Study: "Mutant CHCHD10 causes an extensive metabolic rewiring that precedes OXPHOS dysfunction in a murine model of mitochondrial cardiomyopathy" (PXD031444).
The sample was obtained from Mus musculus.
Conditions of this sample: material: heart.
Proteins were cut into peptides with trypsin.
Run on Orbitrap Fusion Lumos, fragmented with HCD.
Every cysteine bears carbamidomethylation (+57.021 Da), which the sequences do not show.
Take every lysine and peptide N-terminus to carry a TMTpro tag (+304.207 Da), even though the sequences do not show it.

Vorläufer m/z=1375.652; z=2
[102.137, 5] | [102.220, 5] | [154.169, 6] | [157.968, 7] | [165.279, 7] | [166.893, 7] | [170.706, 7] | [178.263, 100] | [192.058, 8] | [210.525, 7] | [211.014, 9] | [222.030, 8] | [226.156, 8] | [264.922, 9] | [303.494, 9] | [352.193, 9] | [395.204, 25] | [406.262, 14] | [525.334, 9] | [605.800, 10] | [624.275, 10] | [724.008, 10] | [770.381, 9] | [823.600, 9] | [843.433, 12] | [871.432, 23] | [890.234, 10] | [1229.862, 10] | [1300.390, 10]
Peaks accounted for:
395.20,y3
624.28,y5
406.26,b1
770.38,b4
871.43,b5
525.33,a2
843.43,a5
Sequence: TFCGTPEYLAPEVLEDNDYGR - 90%
Mods: only the fixed ones
Formula: C115[13C]7H181N27[15N]2O41S
Matched intensity: 28%
Bonds covered: 5 of 20
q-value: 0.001